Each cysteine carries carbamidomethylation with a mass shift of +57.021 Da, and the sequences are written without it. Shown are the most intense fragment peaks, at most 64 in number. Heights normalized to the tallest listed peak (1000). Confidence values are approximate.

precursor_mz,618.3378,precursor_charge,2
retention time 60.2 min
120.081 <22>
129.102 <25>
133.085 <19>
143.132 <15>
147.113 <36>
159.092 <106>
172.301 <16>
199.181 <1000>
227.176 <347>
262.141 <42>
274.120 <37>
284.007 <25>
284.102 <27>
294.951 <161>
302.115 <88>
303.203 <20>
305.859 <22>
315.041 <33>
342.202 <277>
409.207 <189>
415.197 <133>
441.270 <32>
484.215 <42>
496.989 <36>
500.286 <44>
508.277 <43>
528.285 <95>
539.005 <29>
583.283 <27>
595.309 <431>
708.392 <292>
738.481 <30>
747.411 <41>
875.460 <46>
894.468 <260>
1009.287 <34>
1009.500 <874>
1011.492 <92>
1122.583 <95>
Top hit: LLDWLSVFDK
ID confidence: 99%
Alternative assignments: n/a
Modifications: none; Bond coverage: 9 of 9; Species: Homo sapiens; Precursor neutral mass: 1234.661 Da; Residues whose order the peaks leave open: none
Matched peaks: imm F 120.081; y1-H2O 129.102; y1 147.113; imm W 159.092; a2 199.181; b2 227.176; y2 262.141; internal DW-CO 274.120; internal DW 302.115; b3 342.202; y3 409.207; internal LDW 415.197; a4 500.286; y4 508.277; b4 528.285; y5 595.309; y6 708.392; y7 894.468; y8 1009.500; y9 1122.583

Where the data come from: Derived from Homo sapiens. Method used for fragmentation: HCD.